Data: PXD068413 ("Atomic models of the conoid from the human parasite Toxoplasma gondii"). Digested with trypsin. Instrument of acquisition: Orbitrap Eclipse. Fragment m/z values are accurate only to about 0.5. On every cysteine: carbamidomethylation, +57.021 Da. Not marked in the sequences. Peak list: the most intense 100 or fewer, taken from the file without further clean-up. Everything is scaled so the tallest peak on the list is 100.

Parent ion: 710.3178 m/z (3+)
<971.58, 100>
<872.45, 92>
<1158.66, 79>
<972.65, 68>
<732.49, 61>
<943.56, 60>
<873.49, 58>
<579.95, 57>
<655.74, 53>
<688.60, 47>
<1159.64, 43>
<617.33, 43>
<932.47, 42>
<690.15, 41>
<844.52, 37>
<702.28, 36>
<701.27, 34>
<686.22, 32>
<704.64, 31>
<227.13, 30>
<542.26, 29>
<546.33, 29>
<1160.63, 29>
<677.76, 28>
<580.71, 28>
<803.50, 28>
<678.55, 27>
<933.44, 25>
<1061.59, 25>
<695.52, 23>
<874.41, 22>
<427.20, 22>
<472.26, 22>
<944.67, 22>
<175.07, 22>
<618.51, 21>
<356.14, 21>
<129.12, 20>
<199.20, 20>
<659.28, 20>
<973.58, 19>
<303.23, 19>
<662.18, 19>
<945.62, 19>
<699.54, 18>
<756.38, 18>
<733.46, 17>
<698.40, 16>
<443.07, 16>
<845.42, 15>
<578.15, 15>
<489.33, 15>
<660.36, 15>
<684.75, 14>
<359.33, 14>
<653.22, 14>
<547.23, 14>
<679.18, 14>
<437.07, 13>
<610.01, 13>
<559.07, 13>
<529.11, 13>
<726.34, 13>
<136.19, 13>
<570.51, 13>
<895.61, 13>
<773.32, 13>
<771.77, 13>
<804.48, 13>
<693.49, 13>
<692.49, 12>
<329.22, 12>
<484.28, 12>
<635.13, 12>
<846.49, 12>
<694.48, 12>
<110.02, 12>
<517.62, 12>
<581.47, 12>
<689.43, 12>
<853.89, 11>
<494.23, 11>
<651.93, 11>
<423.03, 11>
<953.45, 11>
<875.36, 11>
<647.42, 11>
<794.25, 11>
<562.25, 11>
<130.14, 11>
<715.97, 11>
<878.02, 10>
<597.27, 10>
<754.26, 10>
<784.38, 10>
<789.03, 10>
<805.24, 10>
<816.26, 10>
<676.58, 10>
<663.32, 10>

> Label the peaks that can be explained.
175.07 → y1 +R
303.23 → y3 +AG
489.33 → y5 +AD
546.33 → y6 +G
617.33 → y7 +A
732.49 → y8 +D
803.50 → y9 +A
932.47 → y10 +E
1061.59 → y11 +E
1158.66 → y12 +P
579.95 → y12 2+
679.18 → y14 2+ +VV
659.28 → b5
773.32 → b7 +GG
872.45 → b8 +V
971.58 → b9 +V
699.54 → b13 2+
472.26 → y5-NH3
756.38 → b7-NH3
953.45 → b9-H2O
704.64 → parent-H2O 3+
547.23 → y6 M+1
618.51 → y7 M+1
733.46 → y8 M+1
804.48 → y9 M+1
873.49 → b8 M+1
933.44 → y10 M+1
972.65 → b9 M+1
1159.64 → y12 M+1

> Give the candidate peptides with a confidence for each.
EREEDGGVVPEEADAGADAGR, 0.99

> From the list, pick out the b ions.
b5, b7, b8, b9 and b13.

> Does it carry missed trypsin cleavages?
Number missed: 1, directly after R2.

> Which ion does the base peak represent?
The peak at m/z 971.58 is the ion b9, which here means the first 9 residues (EREEDGGVV), charge 1+.

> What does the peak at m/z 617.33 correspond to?
The peak at m/z 617.33 is the ion y7, which here means the last 7 residues (AGADAGR), charge 1+.